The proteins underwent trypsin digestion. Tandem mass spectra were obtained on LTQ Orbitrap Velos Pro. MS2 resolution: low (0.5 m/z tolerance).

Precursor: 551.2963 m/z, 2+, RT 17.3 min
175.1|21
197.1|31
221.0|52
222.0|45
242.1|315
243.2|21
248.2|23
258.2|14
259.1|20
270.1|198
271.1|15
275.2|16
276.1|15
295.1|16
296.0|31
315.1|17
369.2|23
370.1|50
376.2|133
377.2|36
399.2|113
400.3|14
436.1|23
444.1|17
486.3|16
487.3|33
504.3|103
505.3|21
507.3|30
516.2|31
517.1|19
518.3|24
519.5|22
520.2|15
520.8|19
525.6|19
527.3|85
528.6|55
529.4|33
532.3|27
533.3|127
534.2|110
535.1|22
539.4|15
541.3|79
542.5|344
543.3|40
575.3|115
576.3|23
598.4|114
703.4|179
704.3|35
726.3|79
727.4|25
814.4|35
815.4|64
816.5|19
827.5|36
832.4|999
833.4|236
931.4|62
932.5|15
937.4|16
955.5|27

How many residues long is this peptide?
Residues: 9.

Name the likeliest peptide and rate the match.
(cam)-LVEQAQTQK
Assignment confidence: 0.85
Runners-up: none

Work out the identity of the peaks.
- y2, 275.2
- y3, 376.2
- y4, 504.3
- y5, 575.3
- y6, 703.4
- y7, 832.4
- y8, 931.4
- b2, 270.1
- b3, 399.2
- b4, 527.3
- b5, 598.4
- b6, 726.3
- b7, 827.5
- b8, 955.5
- y4-17, 487.3
- y7-18, 814.4
- y7-17, 815.4
- b8-18, 937.4
- a2, 242.1
- prec-18^2, 542.5
- y3 13C, 377.2
- b3 13C, 400.3
- y4 13C, 505.3
- y5 13C, 576.3
- y6 13C, 704.3
- b6 13C, 727.4
- y7-17 13C, 816.5
- y7 13C, 833.4
- y8 13C, 932.5

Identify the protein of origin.
Cation-transporting P-type ATPase B (ctpB, P9WPT9), residues 343 to 351.

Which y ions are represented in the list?
y2, y3, y4, y5, y6, y7 and y8.